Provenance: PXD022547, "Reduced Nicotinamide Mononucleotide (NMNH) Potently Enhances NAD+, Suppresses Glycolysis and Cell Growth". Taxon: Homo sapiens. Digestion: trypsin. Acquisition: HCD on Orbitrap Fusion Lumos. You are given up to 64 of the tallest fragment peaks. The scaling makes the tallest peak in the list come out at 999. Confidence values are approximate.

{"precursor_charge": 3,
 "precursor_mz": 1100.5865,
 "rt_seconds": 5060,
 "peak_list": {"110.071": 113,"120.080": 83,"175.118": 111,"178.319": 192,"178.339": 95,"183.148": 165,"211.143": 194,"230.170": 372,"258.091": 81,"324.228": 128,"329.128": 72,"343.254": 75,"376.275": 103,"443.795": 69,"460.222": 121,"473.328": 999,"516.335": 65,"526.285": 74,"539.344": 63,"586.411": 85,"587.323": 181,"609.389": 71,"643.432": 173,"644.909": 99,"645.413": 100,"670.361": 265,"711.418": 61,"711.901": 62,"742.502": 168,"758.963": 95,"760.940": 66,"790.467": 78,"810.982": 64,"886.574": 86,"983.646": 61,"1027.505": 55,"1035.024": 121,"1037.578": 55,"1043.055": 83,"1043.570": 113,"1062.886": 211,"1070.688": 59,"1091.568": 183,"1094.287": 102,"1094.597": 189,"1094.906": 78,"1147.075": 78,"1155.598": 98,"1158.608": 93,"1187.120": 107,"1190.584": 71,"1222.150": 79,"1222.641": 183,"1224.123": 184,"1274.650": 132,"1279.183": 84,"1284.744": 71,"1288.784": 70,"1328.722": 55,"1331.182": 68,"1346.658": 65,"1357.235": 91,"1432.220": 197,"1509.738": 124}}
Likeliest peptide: IPLLSDLTHQISK(tmt)DYGVYLEDSGHTLR (confident)
Calculated mass: 3298.7400 Da | Explained intensity: 39% | Bonds covered: 16 of 26 | Species: Homo sapiens | Observed mass: 3298.738 Da
Labelled peaks: 230.170 -> cleaved tag, 670.361 -> y6, 1062.886 -> y26^3+, 1432.220 -> y23^2+, 211.143 -> b2, 1224.123 -> y19^2+, 1091.568 -> y17^2+, 183.148 -> a2, 1274.650 -> y20^2+, 324.228 -> b3, 1509.738 -> y13, 1035.024 -> y16^2+, 110.071 -> imm H, 175.118 -> y1, 1155.598 -> y18^2+, 1147.075 -> y18-NH3^2+, 1094.906 -> precursor-NH3^3+, 526.285 -> PLLSD internal, 1190.584 -> y10, 1331.182 -> y21^2+, 1346.658 -> y12, 1027.505 -> y9